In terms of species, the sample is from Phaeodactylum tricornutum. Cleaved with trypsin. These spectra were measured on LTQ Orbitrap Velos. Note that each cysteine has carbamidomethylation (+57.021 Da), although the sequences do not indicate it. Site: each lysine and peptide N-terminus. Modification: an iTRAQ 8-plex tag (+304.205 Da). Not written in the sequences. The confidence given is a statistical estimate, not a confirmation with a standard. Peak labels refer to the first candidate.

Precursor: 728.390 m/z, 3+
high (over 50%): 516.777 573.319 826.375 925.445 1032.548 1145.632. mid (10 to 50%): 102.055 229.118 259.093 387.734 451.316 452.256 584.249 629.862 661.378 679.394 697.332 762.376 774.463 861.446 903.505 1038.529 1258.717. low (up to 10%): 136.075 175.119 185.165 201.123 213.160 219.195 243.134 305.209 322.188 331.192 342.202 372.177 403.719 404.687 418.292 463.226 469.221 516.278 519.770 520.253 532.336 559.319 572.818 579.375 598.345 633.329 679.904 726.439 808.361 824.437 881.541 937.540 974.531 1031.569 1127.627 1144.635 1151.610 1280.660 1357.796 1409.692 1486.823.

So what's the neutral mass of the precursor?
2182.148 Da = 3 × (m/z − 1.00728).

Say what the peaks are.
175.119 y1 +R | 322.188 y2 +F | 469.221 y3 +M[Oxidation] | 584.249 y4 +D | 697.332 y5 +I | 826.375 y6 +E | 925.445 y7 +V | 463.226 y7 2+ | 1038.529 y8 +L | 519.770 y8 2+ | 1151.610 y9 +L | 1280.660 y10 +E | 1409.692 y11 +E | 418.292 b1 +L | 532.336 b2 +N | 661.378 b3 +E | 774.463 b4 +L | 903.505 b5 +E | 1032.548 b6 +E | 1145.632 b7 +L | 1258.717 b8 +L | 1357.796 b9 +V | 1486.823 b10 +E | 520.253 y4-CH4SO | 762.376 y6-CH4SO | 808.361 y6-H2O | 404.687 y6-H2O 2+ | 861.446 y7-CH4SO | 974.531 y8-CH4SO | 1127.627 b7-H2O | 185.165 int(LV-CO) | 201.123 int(VE-CO) | 213.160 int(LV) | 229.118 int(VE) | 243.134 int(EL) | 259.093 int(EE) | 342.202 int(LVE) | 372.177 int(ELE) | 102.055 imm. E

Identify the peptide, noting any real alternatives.
- LNELEELLVEIDM[Oxidation]FR | almost certain

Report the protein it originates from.
Splicing factor Cactin (PHATRDRAFT_47233, B7G2X8), residues 305 to 319.

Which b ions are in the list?
b1, b2, b3, b4, b5, b6, b7, b8, b9 and b10.

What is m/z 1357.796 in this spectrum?
m/z 1357.796 is b9: the first 9 residues (LNELEELLV), charge 1+.